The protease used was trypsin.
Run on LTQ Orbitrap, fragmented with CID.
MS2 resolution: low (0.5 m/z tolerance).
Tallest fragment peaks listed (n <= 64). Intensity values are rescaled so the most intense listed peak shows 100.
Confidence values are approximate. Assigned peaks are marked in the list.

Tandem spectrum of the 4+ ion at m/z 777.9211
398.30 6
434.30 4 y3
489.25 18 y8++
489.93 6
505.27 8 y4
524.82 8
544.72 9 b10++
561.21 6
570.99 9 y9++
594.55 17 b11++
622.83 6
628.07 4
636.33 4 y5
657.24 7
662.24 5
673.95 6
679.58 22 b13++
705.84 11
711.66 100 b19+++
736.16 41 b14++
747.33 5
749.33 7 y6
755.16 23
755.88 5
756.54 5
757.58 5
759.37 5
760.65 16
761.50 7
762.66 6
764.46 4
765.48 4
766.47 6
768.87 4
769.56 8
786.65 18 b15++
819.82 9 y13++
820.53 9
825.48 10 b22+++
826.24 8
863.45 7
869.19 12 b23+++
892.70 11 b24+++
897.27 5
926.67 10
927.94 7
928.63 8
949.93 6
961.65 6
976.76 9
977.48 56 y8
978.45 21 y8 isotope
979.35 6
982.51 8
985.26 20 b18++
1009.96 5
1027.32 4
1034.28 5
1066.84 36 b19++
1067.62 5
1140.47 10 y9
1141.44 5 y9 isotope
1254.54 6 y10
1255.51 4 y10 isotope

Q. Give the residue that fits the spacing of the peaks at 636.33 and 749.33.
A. The residue mass of leucine or isoleucine (L/I) is 113.08, which matches the gap of 113.00.

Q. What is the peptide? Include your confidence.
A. SHVLREPIGVVGLITPWNYPMLMATWK - confident

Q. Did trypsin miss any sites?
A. n = 1; after R5.

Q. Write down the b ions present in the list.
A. b10, b11, b13, b14, b15, b18, b19, b22, b23 and b24.